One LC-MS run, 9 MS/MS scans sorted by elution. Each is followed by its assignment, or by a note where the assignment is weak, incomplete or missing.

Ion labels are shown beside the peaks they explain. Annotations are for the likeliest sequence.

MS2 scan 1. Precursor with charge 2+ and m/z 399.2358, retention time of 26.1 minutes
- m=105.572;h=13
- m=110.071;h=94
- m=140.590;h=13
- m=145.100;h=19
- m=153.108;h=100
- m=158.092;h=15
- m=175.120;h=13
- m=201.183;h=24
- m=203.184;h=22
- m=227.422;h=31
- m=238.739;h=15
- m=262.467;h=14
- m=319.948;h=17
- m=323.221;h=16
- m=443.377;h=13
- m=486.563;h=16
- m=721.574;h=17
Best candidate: not identified

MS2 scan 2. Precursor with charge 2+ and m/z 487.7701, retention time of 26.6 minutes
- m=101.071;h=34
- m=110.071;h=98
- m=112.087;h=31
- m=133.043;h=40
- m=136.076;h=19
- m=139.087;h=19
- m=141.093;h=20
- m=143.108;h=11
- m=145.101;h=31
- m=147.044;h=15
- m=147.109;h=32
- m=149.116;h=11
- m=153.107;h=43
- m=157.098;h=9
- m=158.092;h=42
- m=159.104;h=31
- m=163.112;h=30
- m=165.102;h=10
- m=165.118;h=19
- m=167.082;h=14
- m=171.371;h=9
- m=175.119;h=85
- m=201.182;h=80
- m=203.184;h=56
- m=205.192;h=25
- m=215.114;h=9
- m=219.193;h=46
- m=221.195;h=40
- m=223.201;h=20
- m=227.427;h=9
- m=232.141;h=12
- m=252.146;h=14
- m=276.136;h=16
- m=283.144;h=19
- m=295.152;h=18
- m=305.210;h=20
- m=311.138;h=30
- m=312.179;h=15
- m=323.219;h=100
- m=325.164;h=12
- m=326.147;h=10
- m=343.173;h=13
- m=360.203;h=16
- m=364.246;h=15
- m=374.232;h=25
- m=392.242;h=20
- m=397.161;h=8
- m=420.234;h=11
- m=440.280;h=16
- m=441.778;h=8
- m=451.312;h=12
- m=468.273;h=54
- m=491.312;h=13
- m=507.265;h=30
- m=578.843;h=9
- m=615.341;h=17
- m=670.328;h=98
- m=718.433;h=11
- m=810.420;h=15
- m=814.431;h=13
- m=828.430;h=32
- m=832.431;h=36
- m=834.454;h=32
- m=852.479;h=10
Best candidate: no peptide assigned

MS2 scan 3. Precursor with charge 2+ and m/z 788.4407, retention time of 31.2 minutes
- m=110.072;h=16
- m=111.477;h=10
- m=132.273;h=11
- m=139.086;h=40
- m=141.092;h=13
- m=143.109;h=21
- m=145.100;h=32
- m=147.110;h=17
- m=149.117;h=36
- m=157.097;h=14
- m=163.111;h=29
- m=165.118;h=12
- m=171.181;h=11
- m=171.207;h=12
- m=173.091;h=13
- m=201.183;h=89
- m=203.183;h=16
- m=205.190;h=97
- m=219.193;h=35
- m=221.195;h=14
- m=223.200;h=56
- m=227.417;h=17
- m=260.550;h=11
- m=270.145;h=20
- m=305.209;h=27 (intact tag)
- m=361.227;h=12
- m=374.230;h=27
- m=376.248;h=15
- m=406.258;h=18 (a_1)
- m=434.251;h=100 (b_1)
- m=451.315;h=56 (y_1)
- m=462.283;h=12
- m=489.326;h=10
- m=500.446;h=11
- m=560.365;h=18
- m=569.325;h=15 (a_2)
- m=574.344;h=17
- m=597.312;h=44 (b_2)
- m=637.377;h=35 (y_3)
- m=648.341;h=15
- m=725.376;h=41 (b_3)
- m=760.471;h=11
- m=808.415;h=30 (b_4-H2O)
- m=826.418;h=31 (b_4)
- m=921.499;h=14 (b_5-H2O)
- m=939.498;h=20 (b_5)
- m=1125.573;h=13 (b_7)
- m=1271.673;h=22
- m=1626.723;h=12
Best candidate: [iTRAQ8plex]-EYQTIADK[iTRAQ8plex]
ID confidence: leaning

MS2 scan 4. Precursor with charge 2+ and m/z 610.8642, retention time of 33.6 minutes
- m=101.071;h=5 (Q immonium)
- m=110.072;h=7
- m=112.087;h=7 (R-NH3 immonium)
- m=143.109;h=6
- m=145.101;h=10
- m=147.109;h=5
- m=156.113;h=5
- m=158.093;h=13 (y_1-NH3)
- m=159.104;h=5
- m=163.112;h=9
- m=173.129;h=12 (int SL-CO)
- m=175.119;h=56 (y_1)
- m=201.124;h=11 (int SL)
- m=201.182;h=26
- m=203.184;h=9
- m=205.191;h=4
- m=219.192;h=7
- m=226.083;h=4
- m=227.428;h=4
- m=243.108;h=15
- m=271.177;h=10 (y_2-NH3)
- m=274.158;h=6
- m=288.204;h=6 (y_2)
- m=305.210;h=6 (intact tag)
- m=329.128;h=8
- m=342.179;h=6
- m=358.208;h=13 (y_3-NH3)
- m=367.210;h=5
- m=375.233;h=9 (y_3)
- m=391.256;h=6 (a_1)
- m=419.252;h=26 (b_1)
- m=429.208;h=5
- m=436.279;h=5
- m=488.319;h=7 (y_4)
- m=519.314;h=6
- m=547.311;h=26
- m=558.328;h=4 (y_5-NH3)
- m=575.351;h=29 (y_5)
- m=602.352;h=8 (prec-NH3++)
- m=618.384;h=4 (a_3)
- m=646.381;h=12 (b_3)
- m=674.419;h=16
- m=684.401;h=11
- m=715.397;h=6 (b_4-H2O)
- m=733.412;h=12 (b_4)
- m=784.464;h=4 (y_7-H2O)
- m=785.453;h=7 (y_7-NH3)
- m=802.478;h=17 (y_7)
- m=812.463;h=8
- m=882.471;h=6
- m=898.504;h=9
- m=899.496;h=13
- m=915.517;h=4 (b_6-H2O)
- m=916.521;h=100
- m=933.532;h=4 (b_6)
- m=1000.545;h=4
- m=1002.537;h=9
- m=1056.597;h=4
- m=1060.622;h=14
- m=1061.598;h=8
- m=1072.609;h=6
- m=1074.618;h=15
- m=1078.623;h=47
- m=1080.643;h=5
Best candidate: [iTRAQ8plex]-NVQSLSLR
ID confidence: tentative
Lower-ranked matches: [iTRAQ8plex]-NQVSLSLR [doubtful]
Two adjacent residues could be the other way round.

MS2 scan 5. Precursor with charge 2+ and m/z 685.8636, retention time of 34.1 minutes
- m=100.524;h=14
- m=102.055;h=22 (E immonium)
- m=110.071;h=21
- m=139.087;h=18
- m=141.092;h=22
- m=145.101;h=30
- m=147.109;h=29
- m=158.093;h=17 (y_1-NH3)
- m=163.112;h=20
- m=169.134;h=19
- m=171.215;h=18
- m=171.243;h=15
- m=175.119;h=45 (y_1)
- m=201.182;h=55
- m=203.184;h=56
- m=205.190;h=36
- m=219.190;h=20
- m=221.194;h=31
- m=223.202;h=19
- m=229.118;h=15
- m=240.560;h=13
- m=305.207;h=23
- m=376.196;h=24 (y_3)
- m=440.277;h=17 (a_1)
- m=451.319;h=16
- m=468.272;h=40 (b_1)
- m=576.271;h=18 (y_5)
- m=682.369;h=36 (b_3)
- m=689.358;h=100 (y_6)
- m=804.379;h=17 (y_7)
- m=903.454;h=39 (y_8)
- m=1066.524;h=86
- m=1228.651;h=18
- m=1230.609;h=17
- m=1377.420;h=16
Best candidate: [iTRAQ8plex]-YVDLAENSR
ID confidence: fairly confident

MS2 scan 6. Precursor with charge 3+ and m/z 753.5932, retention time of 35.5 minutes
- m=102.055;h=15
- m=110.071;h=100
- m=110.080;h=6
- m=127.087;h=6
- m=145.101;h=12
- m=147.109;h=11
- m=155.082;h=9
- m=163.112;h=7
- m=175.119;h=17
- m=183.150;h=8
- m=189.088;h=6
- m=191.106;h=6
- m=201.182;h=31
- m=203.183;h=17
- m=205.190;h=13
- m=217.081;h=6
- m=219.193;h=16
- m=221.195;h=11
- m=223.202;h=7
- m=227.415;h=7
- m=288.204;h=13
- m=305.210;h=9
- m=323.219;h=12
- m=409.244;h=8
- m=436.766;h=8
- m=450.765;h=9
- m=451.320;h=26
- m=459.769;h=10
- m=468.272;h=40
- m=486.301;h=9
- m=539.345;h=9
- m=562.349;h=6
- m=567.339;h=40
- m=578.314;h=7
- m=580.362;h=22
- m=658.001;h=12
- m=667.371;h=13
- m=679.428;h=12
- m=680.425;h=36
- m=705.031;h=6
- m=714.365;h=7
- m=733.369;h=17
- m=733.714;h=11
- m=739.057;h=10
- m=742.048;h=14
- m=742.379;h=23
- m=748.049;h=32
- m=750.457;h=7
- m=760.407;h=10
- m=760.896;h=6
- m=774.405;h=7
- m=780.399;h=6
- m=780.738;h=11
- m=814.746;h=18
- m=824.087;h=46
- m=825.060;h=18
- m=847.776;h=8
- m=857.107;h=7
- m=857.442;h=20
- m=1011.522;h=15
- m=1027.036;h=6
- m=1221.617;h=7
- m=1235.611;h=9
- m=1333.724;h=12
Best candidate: no peptide assigned

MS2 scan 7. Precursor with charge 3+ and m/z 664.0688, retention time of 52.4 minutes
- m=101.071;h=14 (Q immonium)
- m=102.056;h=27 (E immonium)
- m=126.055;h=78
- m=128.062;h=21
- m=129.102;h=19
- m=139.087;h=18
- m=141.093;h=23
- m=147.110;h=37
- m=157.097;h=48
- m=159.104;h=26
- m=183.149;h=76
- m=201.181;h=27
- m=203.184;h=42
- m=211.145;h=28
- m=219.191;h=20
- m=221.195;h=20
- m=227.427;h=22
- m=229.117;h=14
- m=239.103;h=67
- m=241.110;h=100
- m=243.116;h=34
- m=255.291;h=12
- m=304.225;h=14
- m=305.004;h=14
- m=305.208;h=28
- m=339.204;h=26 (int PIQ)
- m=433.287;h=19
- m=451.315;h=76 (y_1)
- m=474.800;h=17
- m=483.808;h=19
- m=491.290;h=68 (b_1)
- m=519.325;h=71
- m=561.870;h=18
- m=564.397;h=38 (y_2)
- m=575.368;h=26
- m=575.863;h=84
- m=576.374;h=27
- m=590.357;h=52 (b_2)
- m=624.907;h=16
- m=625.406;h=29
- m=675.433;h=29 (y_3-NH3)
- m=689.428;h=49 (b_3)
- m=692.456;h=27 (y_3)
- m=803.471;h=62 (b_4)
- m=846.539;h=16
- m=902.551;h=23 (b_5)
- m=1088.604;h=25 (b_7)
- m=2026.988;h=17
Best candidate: [iTRAQ8plex]-WVVNVGEPIQLK[iTRAQ8plex]
ID confidence: confident

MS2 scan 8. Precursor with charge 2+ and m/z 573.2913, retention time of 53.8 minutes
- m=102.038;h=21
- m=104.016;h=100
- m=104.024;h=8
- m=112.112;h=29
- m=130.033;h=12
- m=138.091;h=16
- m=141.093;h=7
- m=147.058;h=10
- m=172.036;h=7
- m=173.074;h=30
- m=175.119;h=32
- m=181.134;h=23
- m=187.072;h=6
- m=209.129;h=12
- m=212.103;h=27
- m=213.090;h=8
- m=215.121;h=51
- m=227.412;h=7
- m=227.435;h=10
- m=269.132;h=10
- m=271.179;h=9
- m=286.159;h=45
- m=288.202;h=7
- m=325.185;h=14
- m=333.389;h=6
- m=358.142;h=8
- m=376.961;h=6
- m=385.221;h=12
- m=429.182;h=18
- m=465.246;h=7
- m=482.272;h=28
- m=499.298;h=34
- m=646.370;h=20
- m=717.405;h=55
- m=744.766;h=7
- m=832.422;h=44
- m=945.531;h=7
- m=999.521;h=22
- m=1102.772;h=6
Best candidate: none found

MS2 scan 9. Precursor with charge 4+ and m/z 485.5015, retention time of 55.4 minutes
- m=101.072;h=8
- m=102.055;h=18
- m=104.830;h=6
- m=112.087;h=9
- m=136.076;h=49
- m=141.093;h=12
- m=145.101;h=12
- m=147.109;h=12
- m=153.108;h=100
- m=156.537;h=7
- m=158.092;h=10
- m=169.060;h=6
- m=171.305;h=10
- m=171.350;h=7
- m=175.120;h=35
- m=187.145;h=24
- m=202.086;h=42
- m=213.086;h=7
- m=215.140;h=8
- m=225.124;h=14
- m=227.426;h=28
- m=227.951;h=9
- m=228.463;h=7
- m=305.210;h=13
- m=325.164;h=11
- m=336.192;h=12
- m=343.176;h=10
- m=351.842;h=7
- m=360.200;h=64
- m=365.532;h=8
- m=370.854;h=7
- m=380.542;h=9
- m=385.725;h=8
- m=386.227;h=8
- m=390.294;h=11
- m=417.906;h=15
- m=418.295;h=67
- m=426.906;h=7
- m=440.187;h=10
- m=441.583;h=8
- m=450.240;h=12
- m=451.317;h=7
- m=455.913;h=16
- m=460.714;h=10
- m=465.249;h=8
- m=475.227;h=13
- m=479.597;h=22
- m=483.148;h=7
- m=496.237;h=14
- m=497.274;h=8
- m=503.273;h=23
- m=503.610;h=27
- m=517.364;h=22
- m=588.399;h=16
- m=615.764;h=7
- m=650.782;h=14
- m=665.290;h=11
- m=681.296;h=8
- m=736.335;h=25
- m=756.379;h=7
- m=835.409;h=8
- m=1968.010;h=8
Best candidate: none found

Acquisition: Sample from Capra hircus. Conditions of this sample: strain: Anhui white goat; material: ovary; itraq mix: prepubertal and pubertal ovaries. Proteolytic enzyme: trypsin. The experiment used Q Exactive HF as its mass spectrometer.